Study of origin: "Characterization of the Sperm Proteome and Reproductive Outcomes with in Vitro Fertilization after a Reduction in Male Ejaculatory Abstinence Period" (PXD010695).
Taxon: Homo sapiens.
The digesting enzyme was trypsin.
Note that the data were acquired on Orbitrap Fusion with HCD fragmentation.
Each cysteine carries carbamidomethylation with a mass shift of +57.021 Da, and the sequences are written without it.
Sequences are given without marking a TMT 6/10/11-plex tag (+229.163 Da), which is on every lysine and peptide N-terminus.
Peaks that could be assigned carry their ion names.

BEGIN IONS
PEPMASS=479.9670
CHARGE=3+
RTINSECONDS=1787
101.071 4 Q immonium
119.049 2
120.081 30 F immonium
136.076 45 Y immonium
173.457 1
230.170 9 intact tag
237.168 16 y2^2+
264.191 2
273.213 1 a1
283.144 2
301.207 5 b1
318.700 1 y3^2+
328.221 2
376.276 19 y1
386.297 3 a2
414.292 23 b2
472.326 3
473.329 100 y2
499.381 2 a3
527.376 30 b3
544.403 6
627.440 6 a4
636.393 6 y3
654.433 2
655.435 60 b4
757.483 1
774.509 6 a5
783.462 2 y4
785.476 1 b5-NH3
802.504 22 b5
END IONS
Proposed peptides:
1. AILQFYPK	99%
Modified residues: only the fixed ones | Elemental formula: C65[13C]8H114N12[15N]2O15 | Mass error: -0.4 ppm | Bonds covered: 7 of 7 | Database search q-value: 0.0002 | Source protein: Angiotensin-converting enzyme (ACE, P12821) | Taxon: Homo sapiens | Neutral mass: 1436.879 Da | Residues the ladder does not order: none